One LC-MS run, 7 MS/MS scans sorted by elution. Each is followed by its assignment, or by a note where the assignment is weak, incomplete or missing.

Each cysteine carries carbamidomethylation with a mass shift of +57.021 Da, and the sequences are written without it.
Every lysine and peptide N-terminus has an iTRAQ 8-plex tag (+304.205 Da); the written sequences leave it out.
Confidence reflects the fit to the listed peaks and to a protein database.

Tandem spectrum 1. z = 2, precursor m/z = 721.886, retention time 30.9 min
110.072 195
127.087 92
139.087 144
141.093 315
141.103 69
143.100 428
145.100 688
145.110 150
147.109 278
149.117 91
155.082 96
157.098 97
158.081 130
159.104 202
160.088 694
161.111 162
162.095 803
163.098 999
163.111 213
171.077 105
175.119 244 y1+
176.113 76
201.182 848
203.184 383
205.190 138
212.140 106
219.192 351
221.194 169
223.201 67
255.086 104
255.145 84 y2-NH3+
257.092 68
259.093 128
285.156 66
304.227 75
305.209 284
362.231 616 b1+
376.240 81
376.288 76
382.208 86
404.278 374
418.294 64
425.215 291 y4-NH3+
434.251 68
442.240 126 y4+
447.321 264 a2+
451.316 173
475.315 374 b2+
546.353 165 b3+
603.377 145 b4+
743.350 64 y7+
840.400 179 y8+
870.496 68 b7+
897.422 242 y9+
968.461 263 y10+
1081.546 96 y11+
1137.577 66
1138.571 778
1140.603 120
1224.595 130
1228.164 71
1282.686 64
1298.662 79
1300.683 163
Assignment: GLAGPP(+15.99)GMP(+15.99)GPR
Estimated confidence: likely, 70%

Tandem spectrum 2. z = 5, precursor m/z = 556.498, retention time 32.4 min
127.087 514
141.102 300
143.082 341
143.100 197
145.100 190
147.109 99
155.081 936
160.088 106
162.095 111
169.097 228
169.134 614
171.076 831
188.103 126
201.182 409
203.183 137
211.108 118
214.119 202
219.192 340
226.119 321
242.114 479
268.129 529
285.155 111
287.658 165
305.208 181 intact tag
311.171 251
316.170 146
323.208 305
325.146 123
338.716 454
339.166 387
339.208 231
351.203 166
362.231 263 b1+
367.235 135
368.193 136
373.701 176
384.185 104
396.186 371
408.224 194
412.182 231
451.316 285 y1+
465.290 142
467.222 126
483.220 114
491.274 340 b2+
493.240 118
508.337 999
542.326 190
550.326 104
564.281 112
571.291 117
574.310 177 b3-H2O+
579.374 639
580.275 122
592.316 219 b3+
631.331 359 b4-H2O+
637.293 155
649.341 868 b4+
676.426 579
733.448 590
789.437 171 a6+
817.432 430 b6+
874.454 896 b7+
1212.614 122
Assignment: GETGPAGRPGEVGPPGPPGPAGEK selected as M+2
Estimated confidence: likely, 80%

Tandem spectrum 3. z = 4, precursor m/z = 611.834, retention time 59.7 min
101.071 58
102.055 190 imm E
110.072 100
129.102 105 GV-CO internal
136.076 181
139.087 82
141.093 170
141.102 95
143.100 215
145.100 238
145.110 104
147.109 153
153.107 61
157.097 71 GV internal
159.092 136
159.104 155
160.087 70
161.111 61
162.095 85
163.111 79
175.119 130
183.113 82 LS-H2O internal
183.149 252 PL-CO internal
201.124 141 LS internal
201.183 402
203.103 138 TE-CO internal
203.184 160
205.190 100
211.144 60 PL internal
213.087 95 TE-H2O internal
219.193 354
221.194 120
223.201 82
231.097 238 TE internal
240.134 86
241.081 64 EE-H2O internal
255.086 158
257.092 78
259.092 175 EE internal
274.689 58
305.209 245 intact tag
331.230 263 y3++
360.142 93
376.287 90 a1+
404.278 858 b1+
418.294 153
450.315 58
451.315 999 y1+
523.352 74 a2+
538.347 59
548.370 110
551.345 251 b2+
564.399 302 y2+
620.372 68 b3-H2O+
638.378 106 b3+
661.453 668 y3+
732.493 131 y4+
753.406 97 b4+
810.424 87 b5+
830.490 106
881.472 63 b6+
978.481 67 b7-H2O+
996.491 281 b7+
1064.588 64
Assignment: VFSN(+0.98)GADLSGVTEEAPLK selected as M+1
Estimated confidence: very likely, 85%
Mods: deamidation on N4

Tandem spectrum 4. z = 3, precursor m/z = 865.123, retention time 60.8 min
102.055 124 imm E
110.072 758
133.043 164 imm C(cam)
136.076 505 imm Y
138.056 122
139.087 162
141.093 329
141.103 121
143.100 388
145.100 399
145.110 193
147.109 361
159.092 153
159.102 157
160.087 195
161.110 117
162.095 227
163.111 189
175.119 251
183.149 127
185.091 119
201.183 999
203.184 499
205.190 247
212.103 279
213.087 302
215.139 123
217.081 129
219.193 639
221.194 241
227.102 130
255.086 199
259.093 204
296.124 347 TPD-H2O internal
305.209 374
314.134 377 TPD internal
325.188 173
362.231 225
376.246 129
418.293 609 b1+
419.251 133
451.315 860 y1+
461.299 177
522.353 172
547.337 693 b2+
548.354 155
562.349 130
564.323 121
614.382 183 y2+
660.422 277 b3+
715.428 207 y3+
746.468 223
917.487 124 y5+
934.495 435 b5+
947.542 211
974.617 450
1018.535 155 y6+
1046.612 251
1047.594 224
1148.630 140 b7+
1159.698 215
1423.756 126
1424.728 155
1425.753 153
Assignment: LEICNLTPDTLTSDTYK selected as M+1
Estimated confidence: near certain, 99%
Mods: only the fixed ones

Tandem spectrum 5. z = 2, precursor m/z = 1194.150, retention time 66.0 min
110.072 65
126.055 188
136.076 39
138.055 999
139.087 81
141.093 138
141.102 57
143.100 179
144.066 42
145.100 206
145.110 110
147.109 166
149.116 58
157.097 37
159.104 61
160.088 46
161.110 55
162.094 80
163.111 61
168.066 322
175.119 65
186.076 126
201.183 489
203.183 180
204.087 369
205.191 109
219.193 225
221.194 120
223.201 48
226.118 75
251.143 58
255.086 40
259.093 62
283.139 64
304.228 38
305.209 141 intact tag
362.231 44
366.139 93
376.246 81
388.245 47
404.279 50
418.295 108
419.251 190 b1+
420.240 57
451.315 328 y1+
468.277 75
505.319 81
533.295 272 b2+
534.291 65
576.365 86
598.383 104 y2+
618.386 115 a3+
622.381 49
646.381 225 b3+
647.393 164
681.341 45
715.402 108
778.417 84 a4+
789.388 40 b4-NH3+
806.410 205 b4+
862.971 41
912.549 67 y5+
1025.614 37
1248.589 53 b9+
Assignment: NNLCPSGSNIISNLFK selected as M+1
Estimated confidence: near certain, 99%
Mods: only the fixed ones

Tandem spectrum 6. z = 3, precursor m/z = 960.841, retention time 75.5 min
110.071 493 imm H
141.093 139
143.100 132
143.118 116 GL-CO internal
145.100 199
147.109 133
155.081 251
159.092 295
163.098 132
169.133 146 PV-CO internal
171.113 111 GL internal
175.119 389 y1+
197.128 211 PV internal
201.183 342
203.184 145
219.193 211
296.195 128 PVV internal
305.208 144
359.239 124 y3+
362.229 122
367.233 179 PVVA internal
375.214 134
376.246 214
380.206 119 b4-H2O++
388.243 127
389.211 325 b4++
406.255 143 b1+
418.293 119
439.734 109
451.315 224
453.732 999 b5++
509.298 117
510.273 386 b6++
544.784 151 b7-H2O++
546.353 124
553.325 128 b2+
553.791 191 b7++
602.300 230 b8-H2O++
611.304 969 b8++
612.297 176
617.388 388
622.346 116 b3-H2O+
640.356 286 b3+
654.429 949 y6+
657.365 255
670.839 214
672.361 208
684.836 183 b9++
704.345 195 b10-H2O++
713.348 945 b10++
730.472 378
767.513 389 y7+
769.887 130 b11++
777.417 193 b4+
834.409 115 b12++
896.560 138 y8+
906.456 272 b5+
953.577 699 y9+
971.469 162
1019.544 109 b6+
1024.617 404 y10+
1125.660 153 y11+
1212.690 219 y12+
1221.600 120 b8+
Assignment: TFSHELSDFGLESTAGEIPVVAIR selected as M+1
Estimated confidence: near certain, 99%
Mods: only the fixed ones

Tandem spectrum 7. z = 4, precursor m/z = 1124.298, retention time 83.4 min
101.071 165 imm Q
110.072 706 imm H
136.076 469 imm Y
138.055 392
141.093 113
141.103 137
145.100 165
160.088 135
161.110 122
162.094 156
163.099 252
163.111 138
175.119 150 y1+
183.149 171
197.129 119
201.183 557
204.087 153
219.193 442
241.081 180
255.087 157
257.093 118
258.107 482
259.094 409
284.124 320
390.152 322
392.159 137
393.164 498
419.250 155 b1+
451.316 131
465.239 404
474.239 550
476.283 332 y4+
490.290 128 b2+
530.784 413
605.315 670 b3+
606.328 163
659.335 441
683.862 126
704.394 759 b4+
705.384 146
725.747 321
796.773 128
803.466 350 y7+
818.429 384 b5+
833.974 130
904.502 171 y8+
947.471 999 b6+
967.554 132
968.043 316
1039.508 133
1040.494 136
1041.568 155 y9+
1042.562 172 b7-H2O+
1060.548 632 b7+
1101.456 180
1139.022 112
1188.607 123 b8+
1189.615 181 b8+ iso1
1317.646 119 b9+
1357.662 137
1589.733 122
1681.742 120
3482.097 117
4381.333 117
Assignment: NADVNELQEIASEPDSTHVYNVAEFDLM(+15.99)HTVVESLTR selected as M+1
Estimated confidence: toss-up, 45%
Alternatives: NADVNELQEIASEP(+15.99)DSTHVYNVAEFDLMHTVVESLTR selected as M+1 - long shot, 35%

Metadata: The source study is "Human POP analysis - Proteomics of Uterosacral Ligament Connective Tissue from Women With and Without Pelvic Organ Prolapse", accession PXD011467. organism=Homo sapiens. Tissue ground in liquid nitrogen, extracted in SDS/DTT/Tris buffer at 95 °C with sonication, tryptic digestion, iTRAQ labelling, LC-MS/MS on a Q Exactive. Sample details: material: uterosacral ligament connective tissue. The protease here was trypsin. Note that the instrument was Q Exactive.